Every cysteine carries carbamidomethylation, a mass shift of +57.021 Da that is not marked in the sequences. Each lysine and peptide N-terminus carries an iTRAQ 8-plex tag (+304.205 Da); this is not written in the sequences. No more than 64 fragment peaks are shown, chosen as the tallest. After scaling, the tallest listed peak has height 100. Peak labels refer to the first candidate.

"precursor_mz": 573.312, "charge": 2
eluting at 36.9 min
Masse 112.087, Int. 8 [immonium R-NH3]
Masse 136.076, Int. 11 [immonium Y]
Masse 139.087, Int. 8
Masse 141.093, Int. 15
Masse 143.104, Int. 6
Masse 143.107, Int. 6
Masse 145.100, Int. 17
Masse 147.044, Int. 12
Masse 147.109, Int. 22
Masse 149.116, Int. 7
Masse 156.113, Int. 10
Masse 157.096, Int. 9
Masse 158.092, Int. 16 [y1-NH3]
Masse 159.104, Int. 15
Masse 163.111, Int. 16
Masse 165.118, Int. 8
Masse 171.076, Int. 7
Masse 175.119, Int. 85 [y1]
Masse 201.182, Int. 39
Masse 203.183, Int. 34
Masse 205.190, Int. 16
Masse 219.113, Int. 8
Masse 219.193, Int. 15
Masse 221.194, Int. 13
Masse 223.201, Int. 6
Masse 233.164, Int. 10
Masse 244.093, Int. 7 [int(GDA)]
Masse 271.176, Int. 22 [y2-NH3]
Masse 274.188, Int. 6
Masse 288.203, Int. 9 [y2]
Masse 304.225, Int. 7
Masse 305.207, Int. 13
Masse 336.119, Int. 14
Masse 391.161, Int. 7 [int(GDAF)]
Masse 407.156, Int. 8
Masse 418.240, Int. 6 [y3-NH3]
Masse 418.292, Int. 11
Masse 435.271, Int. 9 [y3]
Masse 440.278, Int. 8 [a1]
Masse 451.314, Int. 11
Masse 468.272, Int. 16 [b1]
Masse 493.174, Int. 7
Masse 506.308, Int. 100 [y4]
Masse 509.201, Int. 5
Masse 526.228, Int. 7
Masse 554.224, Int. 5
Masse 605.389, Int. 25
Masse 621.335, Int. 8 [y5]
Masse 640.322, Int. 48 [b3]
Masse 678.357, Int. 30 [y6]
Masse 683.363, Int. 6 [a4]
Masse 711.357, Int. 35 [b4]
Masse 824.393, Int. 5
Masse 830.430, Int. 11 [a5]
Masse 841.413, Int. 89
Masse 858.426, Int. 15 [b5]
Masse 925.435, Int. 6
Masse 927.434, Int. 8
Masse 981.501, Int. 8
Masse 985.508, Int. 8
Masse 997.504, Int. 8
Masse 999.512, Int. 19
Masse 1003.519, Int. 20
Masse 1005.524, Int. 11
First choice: YGDAFIR
Assignment confidence: firm, 99%
Alternatives: none
Theoretical neutral mass: 1144.6184 Da | Share of listed intensity explained: 43% | Measured neutral mass: 1144.609 Da | Residues whose order the peaks leave open: none

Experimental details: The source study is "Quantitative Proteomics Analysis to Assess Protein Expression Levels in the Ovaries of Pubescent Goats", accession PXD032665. Sample species: Capra hircus. Enzyme: trypsin. Spectrometer: Q Exactive HF.